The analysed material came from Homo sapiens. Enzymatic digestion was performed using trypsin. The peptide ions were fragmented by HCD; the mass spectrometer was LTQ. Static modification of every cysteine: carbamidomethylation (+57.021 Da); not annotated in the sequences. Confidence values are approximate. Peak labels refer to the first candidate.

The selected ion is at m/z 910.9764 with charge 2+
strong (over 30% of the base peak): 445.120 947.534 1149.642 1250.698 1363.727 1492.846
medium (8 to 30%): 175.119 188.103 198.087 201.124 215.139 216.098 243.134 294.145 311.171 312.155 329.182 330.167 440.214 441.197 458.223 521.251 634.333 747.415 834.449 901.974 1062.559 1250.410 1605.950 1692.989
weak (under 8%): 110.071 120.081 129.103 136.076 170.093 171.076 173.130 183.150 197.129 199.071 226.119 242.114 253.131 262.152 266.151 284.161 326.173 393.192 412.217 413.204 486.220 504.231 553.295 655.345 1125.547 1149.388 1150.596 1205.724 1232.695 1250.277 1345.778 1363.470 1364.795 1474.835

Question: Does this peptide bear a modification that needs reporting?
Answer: The answer is no.

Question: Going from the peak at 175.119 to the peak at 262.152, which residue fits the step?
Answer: The gap equals 87.033 and corresponds to serine (S), which has a residue mass of 87.032.

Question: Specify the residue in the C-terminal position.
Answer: Arginine, symbol R.

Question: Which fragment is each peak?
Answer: 175.119: y1 +R, 262.152: y2 +S, 393.192: y3 +M, 521.251: y4 +Q, 634.333: y5 +L, 747.415: y6 +I, 834.449: y7 +S, 947.534: y8 +L, 1062.559: y9 +D, 1363.727: y12 +LTS, 216.098: b2 +QS, 329.182: b3 +L, 458.223: b4 +E, 198.087: b2-18, 199.071: b2-17, 311.171: b3-18, 312.155: b3-17, 440.214: b4-18, 441.197: b4-17, 553.295: b5-18, 188.103: a2, 901.974: parent-18^2, 173.130: SL-28 internal, 197.129: LT-18 internal, 201.124: SL internal, 215.139: LT internal, 243.134: LE internal, 330.167: SLE internal

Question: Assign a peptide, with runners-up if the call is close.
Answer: QSLELTSDLSILQMSR - confident

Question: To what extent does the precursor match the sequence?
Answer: Calculation gives m/z 910.9748, hence an error of +1.8 ppm.

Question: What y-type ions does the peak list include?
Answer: y1, y2, y3, y4, y5, y6, y7, y8, y9 and y12.